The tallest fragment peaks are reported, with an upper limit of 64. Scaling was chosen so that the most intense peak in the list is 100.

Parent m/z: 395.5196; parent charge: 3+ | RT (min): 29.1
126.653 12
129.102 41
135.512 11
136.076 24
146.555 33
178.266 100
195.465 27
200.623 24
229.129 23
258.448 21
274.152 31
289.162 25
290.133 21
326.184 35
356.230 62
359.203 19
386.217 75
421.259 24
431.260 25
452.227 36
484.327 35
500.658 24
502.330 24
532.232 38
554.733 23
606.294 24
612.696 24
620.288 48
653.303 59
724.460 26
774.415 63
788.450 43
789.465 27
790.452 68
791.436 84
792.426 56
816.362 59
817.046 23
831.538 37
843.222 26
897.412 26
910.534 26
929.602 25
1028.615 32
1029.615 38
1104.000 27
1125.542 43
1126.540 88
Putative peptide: DRYNSYNRP, probability 0.95
Theoretical neutral mass: 1183.5370 Da | Explained intensity: 20% | Cleavages seen: 5 of 8 | Protein: Zinc finger CCCH domain-containing protein 4 (ZC3H4, Q9UPT8) | Position in protein: 1213-1221 | Neutral mass: 1183.537 Da
Identified fragments:
126.653 12 n/a
129.102 41 n/a
135.512 11 n/a
136.076 24 Y immonium
146.555 33 n/a
178.266 100 n/a
195.465 27 n/a
200.623 24 n/a
229.129 23 n/a
258.448 21 n/a
274.152 31 n/a
289.162 25 c2
290.133 21 n/a
326.184 35 n/a
356.230 62 n/a
359.203 19 n/a
386.217 75 y3
421.259 24 n/a
431.260 25 n/a
452.227 36 c3
484.327 35 n/a
500.658 24 n/a
502.330 24 n/a
532.232 38 n/a
554.733 23 n/a
606.294 24 n/a
612.696 24 n/a
620.288 48 z5
653.303 59 c5
724.460 26 n/a
774.415 63 n/a
788.450 43 n/a
789.465 27 n/a
790.452 68 n/a
791.436 84 n/a
792.426 56 n/a
816.362 59 c6
817.046 23 n/a
831.538 37 n/a
843.222 26 n/a
897.412 26 z7
910.534 26 n/a
929.602 25 n/a
1028.615 32 n/a
1029.615 38 n/a
1104.000 27 n/a
1125.542 43 n/a
1126.540 88 n/a

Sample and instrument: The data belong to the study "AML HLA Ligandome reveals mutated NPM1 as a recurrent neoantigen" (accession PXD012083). Taxonomy: Homo sapiens. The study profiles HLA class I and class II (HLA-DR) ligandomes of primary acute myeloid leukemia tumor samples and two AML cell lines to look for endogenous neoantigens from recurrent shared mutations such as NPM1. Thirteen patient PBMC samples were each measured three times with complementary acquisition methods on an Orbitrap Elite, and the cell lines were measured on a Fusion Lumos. Recorded for this sample: clinical group: acute myeloid leukemia; extract: HLA-bound peptides (immunoprecipitation). No protease step here; the peptides were measured undigested. Fragmentation = EThcD.